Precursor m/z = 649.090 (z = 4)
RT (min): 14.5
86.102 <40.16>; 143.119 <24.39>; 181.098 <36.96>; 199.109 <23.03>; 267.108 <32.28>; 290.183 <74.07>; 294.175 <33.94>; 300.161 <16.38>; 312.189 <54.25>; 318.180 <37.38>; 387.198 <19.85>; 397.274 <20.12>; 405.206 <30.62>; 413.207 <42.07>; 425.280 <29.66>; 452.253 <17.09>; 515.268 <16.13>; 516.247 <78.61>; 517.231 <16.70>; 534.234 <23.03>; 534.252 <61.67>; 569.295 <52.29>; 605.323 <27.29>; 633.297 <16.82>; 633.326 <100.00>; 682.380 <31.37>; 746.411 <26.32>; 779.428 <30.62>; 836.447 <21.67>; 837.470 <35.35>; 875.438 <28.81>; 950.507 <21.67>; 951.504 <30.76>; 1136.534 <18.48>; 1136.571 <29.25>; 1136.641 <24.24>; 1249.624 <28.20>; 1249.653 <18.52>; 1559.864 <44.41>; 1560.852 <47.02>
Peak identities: 413.207 -> y3, 569.295 -> y5, 682.380 -> y6, 779.428 -> y7, 836.447 -> y8, 950.507 -> y9, 1136.571 -> y10, 1249.653 -> y11, 1560.852 -> y14, 318.180 -> b2, 405.206 -> b3, 534.252 -> b4, 633.326 -> b5, 746.411 -> b6, 875.438 -> b7, 300.161 -> b2-H2O, 387.198 -> b3-H2O, 516.247 -> b4-H2O, 143.119 -> a1, 290.183 -> a2, 605.323 -> a5, 294.175 -> int(PTI-H2O), 312.189 -> int(PTI)
Best match: [Carbamidomethyl]-LFSEVIESAPTILWNGPLGVHEK
Estimated confidence: less likely
Other possibilities: [Carbamidomethyl]-LFSEVIESAPTIIWNGPLGVHEK, less likely
Mass alone cannot separate the I and L versions.

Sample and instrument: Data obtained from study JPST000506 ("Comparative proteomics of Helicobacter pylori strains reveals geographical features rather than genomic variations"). Enzymatic digestion was performed using trypsin.